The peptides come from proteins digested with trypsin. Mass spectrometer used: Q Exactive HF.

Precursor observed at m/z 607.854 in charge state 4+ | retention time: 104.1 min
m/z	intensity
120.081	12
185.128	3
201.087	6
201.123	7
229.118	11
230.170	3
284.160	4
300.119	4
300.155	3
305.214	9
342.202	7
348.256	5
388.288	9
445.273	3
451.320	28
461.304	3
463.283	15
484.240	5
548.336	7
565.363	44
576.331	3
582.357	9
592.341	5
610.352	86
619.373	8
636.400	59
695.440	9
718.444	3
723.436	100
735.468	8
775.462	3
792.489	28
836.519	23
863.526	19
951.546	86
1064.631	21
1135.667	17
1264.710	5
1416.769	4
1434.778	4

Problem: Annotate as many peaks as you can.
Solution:
723.436: b4
610.352: b3
951.546: b6
636.400: y3
565.363: y2
792.489: y5
451.320: y1
836.519: b5
1064.631: b7
863.526: y6
1135.667: b8
463.283: b2
120.081: imm F
229.118: int(LD)
305.214: whole tag
582.357: a3
695.440: a4
619.373: y3-NH3
735.468: y4
201.123: int(SL)
342.202: int(LLD)
548.336: y2-NH3
201.087: int(AE)
592.341: b3-H2O
1264.710: b9
1434.778: b11-H2O
775.462: y5-NH3
185.128: int(LA)
445.273: b2-H2O
718.444: y4-NH3
300.155: int(DLA)

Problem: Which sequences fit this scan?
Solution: (tmtpro)-GTFLLDLAETSLAGVANK(tmtpro) (0.99)

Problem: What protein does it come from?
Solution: Band 3 anion transport protein (Slc4a1, P23562), residues 131 to 148 (shared; other genes: 1).

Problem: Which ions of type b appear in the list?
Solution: b2, b3, b4, b5, b6, b7, b8 and b9.

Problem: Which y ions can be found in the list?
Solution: y1, y2, y3, y4, y5 and y6.

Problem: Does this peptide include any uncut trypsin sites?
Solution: Count: 0.